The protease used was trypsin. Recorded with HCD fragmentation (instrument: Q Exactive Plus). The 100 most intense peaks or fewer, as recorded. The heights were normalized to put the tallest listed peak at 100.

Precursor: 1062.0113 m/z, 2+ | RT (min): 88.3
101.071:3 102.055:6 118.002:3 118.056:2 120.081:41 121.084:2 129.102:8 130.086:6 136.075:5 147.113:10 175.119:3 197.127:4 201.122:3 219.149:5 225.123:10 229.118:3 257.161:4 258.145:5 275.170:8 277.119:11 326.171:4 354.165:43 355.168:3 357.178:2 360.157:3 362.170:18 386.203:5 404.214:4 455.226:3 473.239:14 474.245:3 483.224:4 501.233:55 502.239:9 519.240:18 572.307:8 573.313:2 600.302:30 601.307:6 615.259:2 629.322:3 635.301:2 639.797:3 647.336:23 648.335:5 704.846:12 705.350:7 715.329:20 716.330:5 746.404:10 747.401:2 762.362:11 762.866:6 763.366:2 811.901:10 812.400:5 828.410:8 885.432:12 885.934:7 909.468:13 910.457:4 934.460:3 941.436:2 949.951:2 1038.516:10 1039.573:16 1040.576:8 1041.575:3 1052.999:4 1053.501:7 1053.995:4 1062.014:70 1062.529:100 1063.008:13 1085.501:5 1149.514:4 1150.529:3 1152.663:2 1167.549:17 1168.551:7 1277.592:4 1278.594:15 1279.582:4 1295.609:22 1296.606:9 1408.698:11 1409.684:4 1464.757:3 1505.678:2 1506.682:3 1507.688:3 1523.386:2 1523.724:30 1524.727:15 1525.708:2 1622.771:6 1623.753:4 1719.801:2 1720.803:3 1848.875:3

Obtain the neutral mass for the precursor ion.
The neutral mass is 2122.008 Da, from (m/z − 1.00728) × 2.

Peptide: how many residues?
17 residues in total.

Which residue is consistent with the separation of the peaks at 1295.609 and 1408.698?
The separation is 113.089, consistent with leucine or isoleucine (L/I) at residue mass 113.084.

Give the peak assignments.
147.113 -> y1+ +K, 275.170 -> y2+ +Q, 404.214 -> y3+ +E, 519.240 -> y4+ +D, 647.336 -> y5+ +K, 746.404 -> y6+ +V, 909.468 -> y7+ +Y, 1038.516 -> y8+ +E, 1167.549 -> y9+ +E, 1295.609 -> y10+ +Q, 1408.698 -> y11+ +I, 704.846 -> y11++, 1523.724 -> y12+ +D, 762.362 -> y12++, 1622.771 -> y13+ +V, 811.901 -> y13++, 885.432 -> y14++ +F, 949.951 -> y15++ +E, 225.123 -> b2+ +[Gln->pyro-Glu]-QL, 354.165 -> b3+ +E, 501.233 -> b4+ +F, 600.302 -> b5+ +V, 715.329 -> b6+ +D, 828.410 -> b7+ +I, 1085.501 -> b9+ +QE, 1719.801 -> b14+, 129.102 -> y1-H2O+, 130.086 -> y1-NH3+, 257.161 -> y2-H2O+, 258.145 -> y2-NH3+, 386.203 -> y3-H2O+, 629.322 -> y5-H2O+, 1277.592 -> y10-H2O+, 1278.594 -> y10-NH3+, 639.797 -> y10-NH3++, 1506.682 -> y12-NH3+, 941.436 -> y15-NH3++, 483.224 -> b4-H2O+, 197.127 -> a2+, 326.171 -> a3+, 473.239 -> a4+, 572.307 -> a5+, 1052.999 -> prec-H2O++, 1053.501 -> prec-NH3++, 1062.014 -> prec++, 201.122 -> internal-DI-CO, 229.118 -> internal-DI, 277.119 -> internal-EF, 357.178 -> internal-DIQ, 362.170 -> internal-FVD, 101.071 -> imm(Q), 102.055 -> imm(E), 120.081 -> imm(F), 136.075 -> imm(Y), 121.084 -> imm(F) 13C, 355.168 -> b3+ 13C, 474.245 -> a4+ 13C, 502.239 -> b4+ 13C, 573.313 -> a5+ 13C, 601.307 -> b5+ 13C, 648.335 -> y5+ 13C, 705.350 -> y11++ 13C, 716.330 -> b6+ 13C, 747.401 -> y6+ 13C, 762.866 -> y12++ 13C, 763.366 -> y12++ 13C2, 812.400 -> y13++ 13C, 885.934 -> y14++ 13C, 1053.995 -> prec-NH3++ 13C, 1168.551 -> y9+ 13C, 1296.606 -> y10+ 13C, 1507.688 -> y12-NH3+ 13C, 1524.727 -> y12+ 13C, 1720.803 -> b14+ 13C

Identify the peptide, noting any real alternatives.
[Gln->pyro-Glu]-QLEFVDIQEEYVKDEQK - near certain

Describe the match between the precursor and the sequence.
Calculated m/z 1062.0126 implies an error of -1.2 ppm.

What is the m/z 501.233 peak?
Ion b4+ is the peak at m/z 501.233: the first 4 residues (QLEF), charge 1+.

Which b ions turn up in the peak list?
b2, b3, b4, b5, b6, b7, b9 and b14.